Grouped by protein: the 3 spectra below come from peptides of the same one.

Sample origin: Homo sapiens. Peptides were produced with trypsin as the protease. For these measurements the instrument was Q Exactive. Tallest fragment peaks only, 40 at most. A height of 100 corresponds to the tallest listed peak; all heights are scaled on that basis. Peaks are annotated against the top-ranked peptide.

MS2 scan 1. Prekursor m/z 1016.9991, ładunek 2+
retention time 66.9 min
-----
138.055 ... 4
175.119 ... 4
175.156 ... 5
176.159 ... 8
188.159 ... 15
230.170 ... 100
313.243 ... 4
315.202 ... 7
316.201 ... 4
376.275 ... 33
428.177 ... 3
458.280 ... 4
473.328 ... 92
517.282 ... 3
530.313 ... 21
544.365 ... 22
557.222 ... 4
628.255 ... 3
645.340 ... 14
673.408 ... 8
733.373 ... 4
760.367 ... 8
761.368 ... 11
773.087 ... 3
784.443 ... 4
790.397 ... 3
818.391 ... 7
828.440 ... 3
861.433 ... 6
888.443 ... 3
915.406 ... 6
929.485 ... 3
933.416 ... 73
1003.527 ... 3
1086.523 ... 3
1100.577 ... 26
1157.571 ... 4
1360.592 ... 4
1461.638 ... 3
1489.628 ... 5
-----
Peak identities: 376.275 is y1 +K[TMT6plex], 473.328 is y2 +P, 544.365 is y3 +A, 673.408 is y4 +E, 1003.527 is y7 +SNE, 1100.577 is y8 +P, 761.368 is b4, 818.391 is b5 +G, 933.416 is b6 +D, 1360.592 is b10, 1489.628 is b11 +E, 784.443 is y5-H2O, 915.406 is b6-H2O, 733.373 is a4, 790.397 is a5, 1461.638 is a11, 428.177 is internal-PSNE, 530.313 is internal-DK[TMT6plex]G, 557.222 is internal-PSNEE, 628.255 is internal-PSNEEA, 645.340 is internal-DDK[TMT6plex]G, 230.170 is intact tag
Leading candidate: [Acetyl]-MDDK[TMT6plex]GDPSNEEAPK[TMT6plex]
Match probability: 0.99

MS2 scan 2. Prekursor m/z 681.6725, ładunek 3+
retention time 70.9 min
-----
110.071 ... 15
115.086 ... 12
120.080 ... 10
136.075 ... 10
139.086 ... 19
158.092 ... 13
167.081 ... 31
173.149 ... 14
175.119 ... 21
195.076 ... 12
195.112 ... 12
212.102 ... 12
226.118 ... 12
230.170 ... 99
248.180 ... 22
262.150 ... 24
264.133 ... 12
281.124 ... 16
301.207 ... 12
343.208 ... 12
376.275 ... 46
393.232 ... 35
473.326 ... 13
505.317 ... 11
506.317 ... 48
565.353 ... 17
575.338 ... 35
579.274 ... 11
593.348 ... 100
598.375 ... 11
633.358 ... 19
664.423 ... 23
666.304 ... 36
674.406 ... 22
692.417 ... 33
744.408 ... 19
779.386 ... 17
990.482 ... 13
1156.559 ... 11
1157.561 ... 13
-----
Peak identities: 175.119 is y1 +R, 262.150 is y2 +S, 579.274 is y5 +TSE, 666.304 is y6 +S, 779.386 is y7 +I, 990.482 is y9 +PN, 393.232 is b1 +[TMT6plex]-Y, 506.317 is b2 +L, 593.348 is b3 +S, 692.417 is b4 +V, 158.092 is y1-NH3, 1156.559 is y11-H3PO4, 575.338 is b3-H2O, 674.406 is b4-H2O, 565.353 is a3, 664.423 is a4, 195.112 is internal-PP, 212.102 is internal-PN, 136.075 is Y immonium, 230.170 is intact tag, 1157.561 is y11-H3PO4 13C
Leading candidate: [TMT6plex]-YLSVPPS[Phospho]PNISTSESR
Match probability: 0.99

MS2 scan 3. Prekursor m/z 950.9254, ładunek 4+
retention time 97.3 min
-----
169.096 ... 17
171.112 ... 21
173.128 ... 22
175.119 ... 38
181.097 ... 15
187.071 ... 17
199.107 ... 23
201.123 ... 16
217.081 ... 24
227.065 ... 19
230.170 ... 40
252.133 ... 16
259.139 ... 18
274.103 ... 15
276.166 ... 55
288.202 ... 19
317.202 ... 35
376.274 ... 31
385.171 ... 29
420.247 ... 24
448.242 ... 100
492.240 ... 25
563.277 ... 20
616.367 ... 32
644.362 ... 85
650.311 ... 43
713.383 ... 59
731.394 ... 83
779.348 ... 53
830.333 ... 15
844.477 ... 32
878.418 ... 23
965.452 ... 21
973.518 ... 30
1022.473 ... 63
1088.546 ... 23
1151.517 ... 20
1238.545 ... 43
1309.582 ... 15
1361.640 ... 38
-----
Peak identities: 175.119 is y1 +R, 276.166 is y2 +T, 492.240 is y4 +SE, 563.277 is y5 +A, 650.311 is y6 +S, 779.348 is y7 +E, 878.418 is y8 +V, 965.452 is y9 +S, 1022.473 is y10 +G, 1151.517 is y11 +E, 1238.545 is y12 +S, 1309.582 is y13 +A, 317.202 is b1 +[TMT6plex]-S, 448.242 is b2 +M, 644.362 is b4 +PV, 731.394 is b5 +S, 844.477 is b6 +L, 973.518 is b7 +E, 1088.546 is b8 +D, 1361.640 is b11 +SGE, 259.139 is y2-NH3, 713.383 is b5-H2O, 420.247 is a2, 616.367 is a4, 169.096 is internal-PA, 171.112 is internal-PT-CO, 173.128 is internal-SL-CO, 181.097 is internal-PT-H2O, 187.071 is internal-GE, 199.107 is internal-PT, 201.123 is internal-SL, 217.081 is internal-TD, 274.103 is internal-SGE, 385.171 is internal-GEPT, 230.170 is intact tag
Leading candidate: [TMT6plex]-SMPVSLEDSGEPTSC[Carbamidomethyl]PATDAETASEGSVESASETR
Match probability: 0.99

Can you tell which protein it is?
Death-inducer obliterator 1 (DIDO1, Q9BTC0).